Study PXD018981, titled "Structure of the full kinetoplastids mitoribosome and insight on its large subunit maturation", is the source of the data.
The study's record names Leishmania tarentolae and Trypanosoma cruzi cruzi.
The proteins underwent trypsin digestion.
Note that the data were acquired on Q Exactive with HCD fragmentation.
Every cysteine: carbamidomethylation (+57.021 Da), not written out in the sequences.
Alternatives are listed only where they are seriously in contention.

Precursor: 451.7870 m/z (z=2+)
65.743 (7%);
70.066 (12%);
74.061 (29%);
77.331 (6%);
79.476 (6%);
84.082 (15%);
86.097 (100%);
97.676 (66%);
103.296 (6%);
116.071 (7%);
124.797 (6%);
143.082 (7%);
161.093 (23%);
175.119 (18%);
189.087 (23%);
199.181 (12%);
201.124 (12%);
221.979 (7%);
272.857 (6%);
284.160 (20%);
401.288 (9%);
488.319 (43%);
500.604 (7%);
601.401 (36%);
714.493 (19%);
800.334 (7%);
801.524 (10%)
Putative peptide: TSLLSLLR
Confidence: confident
PTMs: none; Calculated monoisotopic mass: 901.5597 Da; Precursor mass error: -0.2 ppm; Intensity explained: 66%; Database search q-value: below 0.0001; Residues the ladder does not order: none
Explained peaks:
* 86.097 = imm L/I
* 488.319 = y4
* 601.401 = y5
* 74.061 = a1
* 189.087 = b2
* 161.093 = a2
* 284.160 = b3-H2O
* 714.493 = y6
* 175.119 = y1
* 201.124 = internal SL
* 801.524 = y7
* 401.288 = y3